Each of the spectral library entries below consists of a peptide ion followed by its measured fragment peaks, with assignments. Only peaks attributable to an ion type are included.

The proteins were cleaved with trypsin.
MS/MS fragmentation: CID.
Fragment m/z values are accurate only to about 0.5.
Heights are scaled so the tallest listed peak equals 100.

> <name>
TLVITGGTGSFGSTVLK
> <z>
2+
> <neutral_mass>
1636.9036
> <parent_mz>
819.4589
314.2=27 <b3>
510.4=17 <b5-H2O>
547.4=19 <y5>
604.5=12 <y6>
703.6=39 <y15-H2O++>
725.5=31 <b8-H2O>
751.6=14 <y7>
810.5=19 <p-H2O++>
838.6=29 <y8>
895.7=75 <y9>
996.7=30 <y10>
1092.7=19 <y12-H2O>
1110.7=100 <y12>
1111.8=17 <y12 M+1>
1178.8=19 <b13>
1179.7=15 <b13 M+1>
1211.7=73 <y13>
1212.8=17 <y13 M+1>
1324.9=19 <y14>
1360.9=13 <b15-H2O>
Reliability: 0.99